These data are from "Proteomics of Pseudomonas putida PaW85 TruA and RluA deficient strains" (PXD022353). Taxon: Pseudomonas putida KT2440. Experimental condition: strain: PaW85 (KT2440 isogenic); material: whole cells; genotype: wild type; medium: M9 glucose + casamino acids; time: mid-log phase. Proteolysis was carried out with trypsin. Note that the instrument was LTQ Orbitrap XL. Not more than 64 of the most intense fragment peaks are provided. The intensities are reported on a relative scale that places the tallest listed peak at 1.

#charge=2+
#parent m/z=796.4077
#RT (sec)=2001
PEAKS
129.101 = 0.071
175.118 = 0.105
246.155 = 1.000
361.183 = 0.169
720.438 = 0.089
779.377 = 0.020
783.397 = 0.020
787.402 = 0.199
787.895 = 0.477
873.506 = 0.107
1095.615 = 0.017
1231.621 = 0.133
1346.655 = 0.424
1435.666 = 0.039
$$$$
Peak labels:
* 175.118 = y(1) +R
* 246.155 = y(2) +A
* 361.183 = y(3) +D
* 783.397 = y(7)
* 1231.621 = b(10)
* 1346.655 = b(11) +D
* 787.402 = parent-H2O^2
* 787.895 = parent-NH3^2
Shortlist:
#1 RHHYSKPPLDDAR: 90%
Modifications: none; Elemental formula: C69H106N24O20; Monoisotopic mass: 1590.8015 Da; Share of listed intensity explained: 88%; Cleavages seen: 4 of 12; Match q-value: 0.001; Protein match: Tail-specific protease prc (prc, Q88M55); Protein positions: 64-76; Taxon: Pseudomonas putida; Neutral mass: 1590.801 Da; Stretches of unproven order: R1-K6, P7-D10